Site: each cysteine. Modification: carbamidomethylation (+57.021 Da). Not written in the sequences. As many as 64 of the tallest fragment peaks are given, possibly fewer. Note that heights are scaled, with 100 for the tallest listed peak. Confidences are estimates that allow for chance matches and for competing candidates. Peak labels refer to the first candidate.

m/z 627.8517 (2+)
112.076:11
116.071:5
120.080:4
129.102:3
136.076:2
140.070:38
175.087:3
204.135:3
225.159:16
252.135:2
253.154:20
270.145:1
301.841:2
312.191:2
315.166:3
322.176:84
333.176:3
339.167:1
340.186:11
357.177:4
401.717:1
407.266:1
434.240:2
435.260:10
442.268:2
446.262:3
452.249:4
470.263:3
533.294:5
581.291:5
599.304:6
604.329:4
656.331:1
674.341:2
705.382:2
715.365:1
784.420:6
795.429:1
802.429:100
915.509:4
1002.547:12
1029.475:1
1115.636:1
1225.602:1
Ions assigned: y2 +GK (204.135), y3 +E (333.176), y4 +L (446.262), y5 +S (533.294), y6 +A (604.329), y7 +T (705.382), y8 +P (802.429), y8 2+ (401.717), y9 +I (915.509), y10 +S (1002.547), y11 +I (1115.636), b1 +(+42.01)-P (140.070), b2 +I (253.154), b3 +S (340.186), y1-H2O (129.102), y3-H2O (315.166), y8-H2O (784.420), b3-H2O (322.176), b4-H2O (435.260), a1 (112.076), a2 (225.159), a3 (312.191), PTA-H2O internal (252.135), PTA internal (270.145), PTAS internal (357.177), PTASL internal (470.263), PTASLE internal (599.304)
Call: (+42.01)-PISIPTASLEGK - very strong
Precursor error: +1.7 ppm
Matched intensity: 91%
Bond coverage: 10 of 11
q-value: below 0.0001
Protein match: Putative tetrahydroxynaphthalene reductase (teh, A7DWM4)
Position in protein: 2-13
Organism: Sordaria macrospora
Measured neutral mass: 1253.689 Da

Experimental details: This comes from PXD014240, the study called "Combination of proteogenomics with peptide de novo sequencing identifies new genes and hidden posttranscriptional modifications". The sample originates from Sordaria macrospora. Conditions of this sample: strain: R19027 (wild type); genotype: wild type; genome: PRJNA391581; material: mycelium; time: 7 days; medium: BMM liquid medium; method: trypsin digestion, pH 8. Enzymatic digestion was performed using trypsin.